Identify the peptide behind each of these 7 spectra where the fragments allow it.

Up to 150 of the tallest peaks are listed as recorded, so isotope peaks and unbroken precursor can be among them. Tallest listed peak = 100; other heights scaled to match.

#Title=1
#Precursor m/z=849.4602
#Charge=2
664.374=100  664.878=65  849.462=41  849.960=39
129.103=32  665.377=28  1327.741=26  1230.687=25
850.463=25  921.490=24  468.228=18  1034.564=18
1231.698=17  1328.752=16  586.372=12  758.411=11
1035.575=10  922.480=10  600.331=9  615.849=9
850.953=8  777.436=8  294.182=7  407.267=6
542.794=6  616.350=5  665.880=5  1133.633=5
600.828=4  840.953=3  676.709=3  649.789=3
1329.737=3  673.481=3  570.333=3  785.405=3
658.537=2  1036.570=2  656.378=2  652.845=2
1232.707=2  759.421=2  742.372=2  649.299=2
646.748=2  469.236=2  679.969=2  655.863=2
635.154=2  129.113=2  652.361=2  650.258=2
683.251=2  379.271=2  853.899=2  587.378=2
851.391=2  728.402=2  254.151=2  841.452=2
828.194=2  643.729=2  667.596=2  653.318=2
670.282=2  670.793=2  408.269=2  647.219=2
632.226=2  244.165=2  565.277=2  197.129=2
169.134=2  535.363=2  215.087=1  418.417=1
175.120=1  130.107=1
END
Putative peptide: C(pyrocam)VKPPVIYGDVSRPK (leaning)
Peak labels:
y1-H2O 129.103
imm R 129.113
y1-H2O isotope 130.107
internal PV-CO 169.134
internal PV 197.129
a2 215.087
y2 244.165
internal PPV 294.182
internal PPVI 407.267
internal PPVI isotope 408.269
b4 468.228
b4 isotope 469.236
b5 565.277
internal PPVIY 570.333
y5 586.372
y5 isotope 587.378
y11++ 615.849
y11++ isotope 616.350
y12-NH3++ 655.863
y12++ 664.374
y12++ isotope 664.878
y12++ 2nd isotope 665.377
y12++ 3rd isotope 665.880
y7 758.411
y7 isotope 759.421
b7 777.436
parent-NH3++ 840.953
parent-NH3++ isotope 841.452
parent++ 849.462
parent++ isotope 849.960
parent++ 2nd isotope 850.463
y8 921.490
b8-H2O 922.480
y9 1034.564
y9 isotope 1035.575
y9 2nd isotope 1036.570
y10 1133.633
y11 1230.687
y11 isotope 1231.698
y11 2nd isotope 1232.707
y12 1327.741
y12 isotope 1328.752

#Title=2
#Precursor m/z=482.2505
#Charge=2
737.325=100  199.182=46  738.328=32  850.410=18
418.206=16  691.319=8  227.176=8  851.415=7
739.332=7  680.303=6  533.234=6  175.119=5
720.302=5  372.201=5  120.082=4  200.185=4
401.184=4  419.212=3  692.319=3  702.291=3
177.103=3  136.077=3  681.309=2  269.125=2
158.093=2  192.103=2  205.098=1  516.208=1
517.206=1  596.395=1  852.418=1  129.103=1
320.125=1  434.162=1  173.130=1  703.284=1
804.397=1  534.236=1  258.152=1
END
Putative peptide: IIGFDNT(fo)R (fairly confident)
Peak labels:
imm F 120.082
y1-NH3 158.093
y1 175.119
internal GF-CO 177.103
a2 199.182
a2 isotope 200.185
internal GF 205.098
b2 227.176
internal GFD 320.125
y3-NH3 401.184
y3 418.206
y3 isotope 419.212
y4-NH3 516.208
y4 533.234
y4 isotope 534.236
y5 680.303
y5 isotope 681.309
y6-NH3 720.302
y6 737.325
y6 isotope 738.328
y6 2nd isotope 739.332
y7 850.410
y7 isotope 851.415
y7 2nd isotope 852.418

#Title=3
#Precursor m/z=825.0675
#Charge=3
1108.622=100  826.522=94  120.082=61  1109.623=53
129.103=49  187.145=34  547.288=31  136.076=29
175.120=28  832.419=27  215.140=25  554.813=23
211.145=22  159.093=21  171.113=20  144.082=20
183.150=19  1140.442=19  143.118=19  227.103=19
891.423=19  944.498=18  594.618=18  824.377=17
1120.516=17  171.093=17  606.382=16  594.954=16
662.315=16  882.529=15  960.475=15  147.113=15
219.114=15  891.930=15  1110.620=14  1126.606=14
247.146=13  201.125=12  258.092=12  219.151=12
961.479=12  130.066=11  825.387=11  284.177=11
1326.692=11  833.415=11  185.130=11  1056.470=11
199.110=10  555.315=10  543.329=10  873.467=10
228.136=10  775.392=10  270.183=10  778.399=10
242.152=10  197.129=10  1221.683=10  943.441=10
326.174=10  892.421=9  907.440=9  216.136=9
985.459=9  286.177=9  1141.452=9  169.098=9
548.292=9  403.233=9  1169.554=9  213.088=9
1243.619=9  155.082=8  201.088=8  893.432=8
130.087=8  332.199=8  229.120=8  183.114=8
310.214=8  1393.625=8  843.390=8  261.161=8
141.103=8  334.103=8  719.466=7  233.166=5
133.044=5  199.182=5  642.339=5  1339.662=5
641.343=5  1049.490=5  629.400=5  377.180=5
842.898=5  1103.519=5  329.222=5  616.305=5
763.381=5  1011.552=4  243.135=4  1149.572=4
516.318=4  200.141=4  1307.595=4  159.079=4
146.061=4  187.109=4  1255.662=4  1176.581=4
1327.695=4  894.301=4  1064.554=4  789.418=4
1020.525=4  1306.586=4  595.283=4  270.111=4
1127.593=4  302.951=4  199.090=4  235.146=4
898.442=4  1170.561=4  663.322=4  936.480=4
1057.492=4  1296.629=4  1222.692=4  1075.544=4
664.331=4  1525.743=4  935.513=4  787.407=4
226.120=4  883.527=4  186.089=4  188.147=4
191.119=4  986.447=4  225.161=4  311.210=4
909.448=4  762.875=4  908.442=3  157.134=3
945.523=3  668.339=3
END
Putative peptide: GLVPLVGSNNESWC(cam)QGLDGLS(fo)SR (tentative); alternatively GLVPLVGSNNESWC(cam)QGLDGLSS(fo)R (tentative)
The peaks do not settle the modification site.
Peak labels, assuming the first:
imm C(cam) 133.044
a2 143.118
imm W 159.093
b2 171.113
y1 175.120
b3 270.183
y3 377.180
y5 547.288
y5 isotope 548.292
y6 662.315
y6 isotope 663.322
y7 775.392
y8 832.419
y8 isotope 833.415
y9-NH3 943.441
y9 960.475
y9 isotope 961.479
y10 1120.516
y11 1306.586
y11 isotope 1307.595
y12 1393.625

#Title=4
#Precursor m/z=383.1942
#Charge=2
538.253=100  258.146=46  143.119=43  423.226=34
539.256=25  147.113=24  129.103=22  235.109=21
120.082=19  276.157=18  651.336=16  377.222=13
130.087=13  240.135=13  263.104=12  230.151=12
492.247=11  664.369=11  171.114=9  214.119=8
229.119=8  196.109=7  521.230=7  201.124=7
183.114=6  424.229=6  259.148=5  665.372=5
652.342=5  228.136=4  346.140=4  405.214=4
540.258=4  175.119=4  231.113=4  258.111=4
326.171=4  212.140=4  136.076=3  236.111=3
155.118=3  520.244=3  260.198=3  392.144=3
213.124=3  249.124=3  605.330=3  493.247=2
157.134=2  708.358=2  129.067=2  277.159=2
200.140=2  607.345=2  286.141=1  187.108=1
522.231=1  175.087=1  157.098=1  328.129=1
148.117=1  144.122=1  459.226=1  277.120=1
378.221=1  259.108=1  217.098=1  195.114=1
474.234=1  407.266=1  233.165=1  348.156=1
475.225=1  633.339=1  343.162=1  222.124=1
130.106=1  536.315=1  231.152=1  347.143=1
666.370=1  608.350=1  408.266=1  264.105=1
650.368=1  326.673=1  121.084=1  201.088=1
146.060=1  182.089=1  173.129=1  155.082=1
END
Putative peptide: GGLDFT(fo)K (fairly confident)
Peak labels:
imm F 120.082
imm F isotope 121.084
y1-H2O 129.103
y1-NH3 130.087
y1-H2O isotope 130.106
internal GL-CO 143.119
internal GL-CO isotope 144.122
y1 147.113
y1 isotope 148.117
internal GL 171.114
a3 200.140
internal LD-CO 201.124
b3 228.136
internal LD 229.119
internal DF-CO 235.109
internal DF-CO isotope 236.111
internal FT(fo)-CO 249.124
y2-H2O 258.146
internal FT(fo)-H2O 259.108
y2-H2O isotope 259.148
internal DF 263.104
internal DF isotope 264.105
y2 276.157
internal FT(fo) 277.120
y2 isotope 277.159
internal GLD 286.141
y5++ 326.171
y5++ isotope 326.673
b4 343.162
internal DFT(fo) 392.144
y3-H2O 405.214
y3 423.226
y3 isotope 424.229
y4-H2O 520.244
y4-NH3 521.230
y4-NH3 isotope 522.231
y4 538.253
y4 isotope 539.256
y4 2nd isotope 540.258
y5 651.336
y5 isotope 652.342
y6 708.358

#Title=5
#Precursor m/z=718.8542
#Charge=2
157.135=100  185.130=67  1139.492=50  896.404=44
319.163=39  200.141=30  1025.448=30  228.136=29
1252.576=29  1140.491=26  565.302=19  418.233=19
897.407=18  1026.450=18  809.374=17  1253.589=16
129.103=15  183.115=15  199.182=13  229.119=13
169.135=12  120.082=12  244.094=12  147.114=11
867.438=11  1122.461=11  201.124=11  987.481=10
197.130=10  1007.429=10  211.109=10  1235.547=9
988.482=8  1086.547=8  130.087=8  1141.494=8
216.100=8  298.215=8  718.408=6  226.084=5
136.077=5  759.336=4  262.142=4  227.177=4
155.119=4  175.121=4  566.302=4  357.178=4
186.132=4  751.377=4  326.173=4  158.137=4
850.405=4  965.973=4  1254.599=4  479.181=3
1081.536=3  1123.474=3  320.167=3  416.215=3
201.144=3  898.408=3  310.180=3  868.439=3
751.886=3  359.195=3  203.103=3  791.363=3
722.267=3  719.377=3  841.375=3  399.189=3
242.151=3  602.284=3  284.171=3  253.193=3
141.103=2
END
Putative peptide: AILNESS(fo)EFVGDK (fairly confident)
Peak labels:
imm F 120.082
y1-H2O 129.103
y1-NH3 130.087
y1 147.114
a2 157.135
a2 isotope 158.137
b2 185.130
b2 isotope 186.132
internal IL-CO 199.182
internal LN-CO 200.141
internal LN-CO isotope 201.144
internal NE-CO 216.100
internal NE-H2O 226.084
internal IL 227.177
internal LN 228.136
internal NE 244.094
y2 262.142
b3 298.215
y3 319.163
y3 isotope 320.167
internal LNE 357.178
y4 418.233
internal SS(fo)EF 479.181
y5 565.302
y5 isotope 566.302
y7-H2O 791.363
y7 809.374
y8 896.404
y8 isotope 897.407
y8 2nd isotope 898.408
y9 1025.448
y9 isotope 1026.450
y10-NH3 1122.461
y10-NH3 isotope 1123.474
y10 1139.492
y10 isotope 1140.491
y10 2nd isotope 1141.494
y11-NH3 1235.547
y11 1252.576
y11 isotope 1253.589
y11 2nd isotope 1254.599

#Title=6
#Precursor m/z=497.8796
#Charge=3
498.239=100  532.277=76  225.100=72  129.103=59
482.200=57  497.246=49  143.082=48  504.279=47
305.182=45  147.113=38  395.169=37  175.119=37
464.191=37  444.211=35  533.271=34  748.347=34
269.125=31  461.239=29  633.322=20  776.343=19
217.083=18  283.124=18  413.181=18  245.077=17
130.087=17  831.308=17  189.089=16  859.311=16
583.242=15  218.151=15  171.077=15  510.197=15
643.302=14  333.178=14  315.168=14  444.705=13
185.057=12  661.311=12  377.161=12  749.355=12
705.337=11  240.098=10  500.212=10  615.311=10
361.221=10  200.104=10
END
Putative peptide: HSTSSTDDEAQS(fo)AK (fairly confident)
Peak labels:
y1-H2O 129.103
y1-NH3 130.087
y1 147.113
internal ST-H2O 171.077
internal ST 189.089
internal AQ 200.104
internal TD 217.083
y2 218.151
b2 225.100
internal DE 245.077
y3-H2O 315.168
y3 333.178
b4-H2O 395.169
b4 413.181
y4-NH3 444.211
y4 461.239
b5-H2O 482.200
b5 500.212
y5 532.277
b6-H2O 583.242
y6-H2O 643.302
y6 661.311
y7 776.343
b8 831.308

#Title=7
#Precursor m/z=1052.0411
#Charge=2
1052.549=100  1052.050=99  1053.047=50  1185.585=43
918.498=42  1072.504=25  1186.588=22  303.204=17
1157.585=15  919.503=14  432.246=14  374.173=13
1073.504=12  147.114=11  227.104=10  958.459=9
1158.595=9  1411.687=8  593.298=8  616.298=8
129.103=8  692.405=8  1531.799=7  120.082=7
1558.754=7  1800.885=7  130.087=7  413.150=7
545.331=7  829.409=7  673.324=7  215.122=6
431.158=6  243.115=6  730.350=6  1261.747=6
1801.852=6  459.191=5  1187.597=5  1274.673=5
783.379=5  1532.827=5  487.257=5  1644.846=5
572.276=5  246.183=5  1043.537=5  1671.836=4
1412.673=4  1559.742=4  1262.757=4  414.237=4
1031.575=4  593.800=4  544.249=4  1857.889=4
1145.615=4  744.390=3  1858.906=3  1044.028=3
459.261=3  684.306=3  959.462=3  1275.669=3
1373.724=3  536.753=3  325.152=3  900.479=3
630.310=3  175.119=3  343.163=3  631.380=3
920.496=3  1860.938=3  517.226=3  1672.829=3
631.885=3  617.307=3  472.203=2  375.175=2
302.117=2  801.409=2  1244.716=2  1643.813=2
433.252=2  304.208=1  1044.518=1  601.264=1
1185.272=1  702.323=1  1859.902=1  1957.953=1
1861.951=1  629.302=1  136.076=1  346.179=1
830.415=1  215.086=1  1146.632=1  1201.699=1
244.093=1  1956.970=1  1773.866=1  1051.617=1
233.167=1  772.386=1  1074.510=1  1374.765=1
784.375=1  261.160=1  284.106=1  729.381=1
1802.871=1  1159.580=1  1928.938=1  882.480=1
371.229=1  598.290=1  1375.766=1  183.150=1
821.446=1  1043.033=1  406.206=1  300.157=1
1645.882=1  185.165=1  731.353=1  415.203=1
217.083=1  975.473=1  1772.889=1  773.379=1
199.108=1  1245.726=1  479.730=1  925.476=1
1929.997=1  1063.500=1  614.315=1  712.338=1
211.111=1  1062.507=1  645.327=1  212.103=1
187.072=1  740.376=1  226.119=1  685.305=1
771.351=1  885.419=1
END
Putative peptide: M(ox)LSE(-h2o)IGTVENIPEFIEGVK (doubtful); alternatively M(ox)LS(-h2o)EIGTVENIPEFIEGVK (doubtful)
The peaks do not settle the modification site.
Peak labels, assuming the first:
imm F 120.082
y1-H2O 129.103
y1-NH3 130.087
y1 147.114
internal EG 187.072
internal PE-CO 199.108
internal PE 227.104
internal FI-CO 233.167
b2-H2O 243.115
internal EN 244.093
y2 246.183
internal FI 261.160
internal IEG 300.157
y3 303.204
y3 isotope 304.208
internal VEN-H2O 325.152
internal VEN 343.163
internal IGTV 371.229
internal PEF 374.173
internal PEF isotope 375.175
y4-H2O 414.237
y4 432.246
y4 isotope 433.252
b4 459.191
internal IPEF 487.257
y5 545.331
b5 572.276
internal PEFIE 616.298
internal PEFIE isotope 617.307
b6 629.302
internal PEFIEG 673.324
y6 692.405
b7-H2O 712.338
y13-NH3++ 729.381
b7 730.350
b7 isotope 731.353
y7 821.446
b8 829.409
b8 isotope 830.415
y8-H2O 900.479
y8 918.498
y8 isotope 919.503
b9 958.459
b9 isotope 959.462
y9 1031.575
parent-H2O++ 1043.033
parent-NH3++ 1043.537
b10 1072.504
b10 isotope 1073.504
b10 2nd isotope 1074.510
y10 1145.615
a11 1157.585
a11 isotope 1158.595
b11 1185.585
b11 isotope 1186.588
b11 2nd isotope 1187.597
y11 1274.673
y11 isotope 1275.669
y12 1373.724
b13 1411.687
y14 1531.799
b14 1558.754
b15 1671.836
b15 isotope 1672.829
a16 1772.889
b16 1800.885
b17 1857.889
b17 isotope 1858.906
b17 2nd isotope 1859.902
b18 1956.970

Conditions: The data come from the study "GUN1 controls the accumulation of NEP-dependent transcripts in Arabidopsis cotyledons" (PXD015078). In terms of species, the sample is from Arabidopsis thaliana. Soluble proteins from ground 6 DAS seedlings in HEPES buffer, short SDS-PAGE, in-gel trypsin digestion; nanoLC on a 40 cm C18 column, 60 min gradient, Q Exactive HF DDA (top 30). Cleavage enzyme: trypsin.